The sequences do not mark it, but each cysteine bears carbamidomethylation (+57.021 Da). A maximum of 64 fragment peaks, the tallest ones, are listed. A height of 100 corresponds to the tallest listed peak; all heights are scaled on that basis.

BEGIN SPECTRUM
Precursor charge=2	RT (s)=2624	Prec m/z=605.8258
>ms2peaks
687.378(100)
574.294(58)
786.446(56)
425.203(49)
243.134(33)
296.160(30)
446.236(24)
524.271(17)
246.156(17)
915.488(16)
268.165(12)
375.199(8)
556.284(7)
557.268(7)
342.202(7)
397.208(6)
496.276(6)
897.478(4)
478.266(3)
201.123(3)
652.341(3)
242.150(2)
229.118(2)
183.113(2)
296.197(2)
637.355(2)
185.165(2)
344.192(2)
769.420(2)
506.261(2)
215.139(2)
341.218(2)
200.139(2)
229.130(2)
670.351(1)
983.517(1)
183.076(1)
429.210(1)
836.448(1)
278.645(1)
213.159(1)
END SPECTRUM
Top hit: (-17.03)-QALEVIQAEAR (prob. 99%)
Modified residues: cyclisation to pyroglutamate on the N-terminus | Chemical formula: C52H87N15O18 | Calculated mass: 1209.6354 Da | Precursor error: +1.4 ppm | Matched intensity: 97% | Cleavages seen: 8 of 10 | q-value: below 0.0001 | Organism: Chaetomium thermophilum | Observed mass: 1209.637 Da
Peaks accounted for:
b2 183.076
int VI-CO 185.165
int EV-CO 201.123
int VI 213.159
int LE-CO 215.139
int EV 229.118
y2-NH3 229.130
int IQ 242.150
int LE 243.134
y2 246.156
a3 268.165
y5-H2O^2+ 278.645
b3 296.160
int VIQ 341.218
int LEV 342.202
y6^2+ 344.192
y3 375.199
a4 397.208
b4 425.203
y4-NH3 429.210
y4 446.236
a5 496.276
b5-H2O 506.261
b5 524.271
y5-H2O 556.284
y5-NH3 557.268
y5 574.294
b6 637.355
y6-NH3 670.351
y6 687.378
y7-NH3 769.420
y7 786.446
b8 836.448
y8-H2O 897.478
y8 915.488

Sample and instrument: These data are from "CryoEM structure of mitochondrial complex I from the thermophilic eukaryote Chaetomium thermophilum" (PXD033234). Species sampled: Thermochaetoides thermophila. Sample conditions: material: purified mitochondrial complex I. The enzyme used for digestion was trypsin. The fragmentation method was HCD, and the measurements were made on Orbitrap Fusion Lumos.